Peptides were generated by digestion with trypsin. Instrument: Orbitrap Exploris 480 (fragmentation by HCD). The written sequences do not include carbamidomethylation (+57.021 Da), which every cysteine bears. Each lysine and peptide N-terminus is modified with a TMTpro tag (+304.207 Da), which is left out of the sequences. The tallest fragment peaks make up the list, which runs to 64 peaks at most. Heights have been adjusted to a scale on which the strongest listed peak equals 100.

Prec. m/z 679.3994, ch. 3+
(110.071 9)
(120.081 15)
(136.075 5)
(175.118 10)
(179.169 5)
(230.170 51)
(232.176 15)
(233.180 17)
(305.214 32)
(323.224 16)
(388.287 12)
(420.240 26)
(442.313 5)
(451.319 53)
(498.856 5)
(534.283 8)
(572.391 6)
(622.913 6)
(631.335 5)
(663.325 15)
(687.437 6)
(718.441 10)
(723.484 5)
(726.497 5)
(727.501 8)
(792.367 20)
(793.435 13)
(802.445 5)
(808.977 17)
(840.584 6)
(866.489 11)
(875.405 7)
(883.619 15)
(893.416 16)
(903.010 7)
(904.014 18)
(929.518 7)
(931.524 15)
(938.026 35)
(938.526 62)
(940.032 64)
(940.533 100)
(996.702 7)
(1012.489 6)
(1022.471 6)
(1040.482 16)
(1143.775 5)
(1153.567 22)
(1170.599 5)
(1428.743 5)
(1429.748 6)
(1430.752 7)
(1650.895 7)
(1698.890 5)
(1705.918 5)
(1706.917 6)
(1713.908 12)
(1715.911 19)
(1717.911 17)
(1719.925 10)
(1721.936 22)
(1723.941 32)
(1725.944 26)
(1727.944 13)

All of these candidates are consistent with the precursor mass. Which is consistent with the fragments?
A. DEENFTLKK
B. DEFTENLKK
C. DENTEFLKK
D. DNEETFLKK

Candidate D.

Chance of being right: 0.99
Fragment annotation:
mz,ion
451.319,y1
883.619,y2
442.313,y2(2+)
996.702,y3
498.856,y3(2+)
1143.775,y4
572.391,y4(2+)
622.913,y5(2+)
687.437,y6(2+)
808.977,y8(2+)
420.240,b1
534.283,b2
663.325,b3
792.367,b4
893.416,b5
1040.482,b6
1153.567,b7
793.435,b8(2+)
875.405,b5-18
1022.471,b6-18
1012.489,a6
120.081,immonium F
305.214,cleaved tag